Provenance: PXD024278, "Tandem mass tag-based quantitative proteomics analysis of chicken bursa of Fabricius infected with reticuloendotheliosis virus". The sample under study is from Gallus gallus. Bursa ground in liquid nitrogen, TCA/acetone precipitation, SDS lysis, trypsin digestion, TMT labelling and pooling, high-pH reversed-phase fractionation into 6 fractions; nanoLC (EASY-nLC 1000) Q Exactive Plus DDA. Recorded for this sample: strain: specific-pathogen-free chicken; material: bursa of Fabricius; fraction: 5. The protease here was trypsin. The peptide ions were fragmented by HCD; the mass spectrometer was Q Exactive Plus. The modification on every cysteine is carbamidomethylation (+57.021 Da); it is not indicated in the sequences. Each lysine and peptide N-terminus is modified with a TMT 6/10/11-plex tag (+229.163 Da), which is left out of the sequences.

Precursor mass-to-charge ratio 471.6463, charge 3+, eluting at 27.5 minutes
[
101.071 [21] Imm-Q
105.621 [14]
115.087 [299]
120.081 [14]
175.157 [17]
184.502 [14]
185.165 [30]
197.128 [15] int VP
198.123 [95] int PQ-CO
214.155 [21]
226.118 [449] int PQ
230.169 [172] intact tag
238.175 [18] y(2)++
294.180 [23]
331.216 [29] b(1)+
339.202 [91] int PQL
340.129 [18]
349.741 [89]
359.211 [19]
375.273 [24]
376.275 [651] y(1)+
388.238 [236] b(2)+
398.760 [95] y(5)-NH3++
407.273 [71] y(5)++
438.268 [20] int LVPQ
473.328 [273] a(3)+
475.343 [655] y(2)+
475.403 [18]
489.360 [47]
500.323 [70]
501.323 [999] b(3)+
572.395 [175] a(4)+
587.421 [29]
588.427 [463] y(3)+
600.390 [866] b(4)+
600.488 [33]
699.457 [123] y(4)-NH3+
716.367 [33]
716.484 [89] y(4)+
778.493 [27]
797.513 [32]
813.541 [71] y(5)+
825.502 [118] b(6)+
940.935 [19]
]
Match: TGLVPQLVK (confidence 99%)
Modifications: only the fixed ones | Formula: C60[13C]8H119N13[15N]2O16 | Error: +0.2 ppm | Bond coverage: 8 of 8 | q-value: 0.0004 | Measured neutral mass: 1411.917 Da